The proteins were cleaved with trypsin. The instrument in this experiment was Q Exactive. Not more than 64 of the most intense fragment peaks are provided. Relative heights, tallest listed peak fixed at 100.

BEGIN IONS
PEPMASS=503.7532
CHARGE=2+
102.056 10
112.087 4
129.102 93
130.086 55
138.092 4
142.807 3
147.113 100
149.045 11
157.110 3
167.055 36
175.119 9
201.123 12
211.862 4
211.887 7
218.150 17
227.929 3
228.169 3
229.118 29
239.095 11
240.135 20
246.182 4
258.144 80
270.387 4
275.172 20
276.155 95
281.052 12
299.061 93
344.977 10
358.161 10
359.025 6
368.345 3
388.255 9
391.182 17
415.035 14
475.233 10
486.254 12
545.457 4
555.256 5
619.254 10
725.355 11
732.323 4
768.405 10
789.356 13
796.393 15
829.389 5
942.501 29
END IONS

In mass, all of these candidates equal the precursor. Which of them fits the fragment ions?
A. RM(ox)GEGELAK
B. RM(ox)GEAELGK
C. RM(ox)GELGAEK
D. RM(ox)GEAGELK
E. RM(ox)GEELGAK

E, sequence RM(ox)GEELGAK.

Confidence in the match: 99%
What each peak is: 147.113 (y_1) | 129.102 (y_1-H2O) | 258.144 (y_3-NH3) | 130.086 (y_1-NH3) | 275.172 (y_3) | 218.150 (y_2) | 796.393 (b_8-CH4SO) | 789.356 (b_7) | 201.123 (y_2-NH3) | 725.355 (b_7-CH4SO) | 358.161 (b_6-NH3++) | 102.056 (immonium E) | 619.254 (b_5) | 388.255 (y_4) | 555.256 (b_5-CH4SO) | 732.323 (b_6) | 112.087 (immonium R-NH3)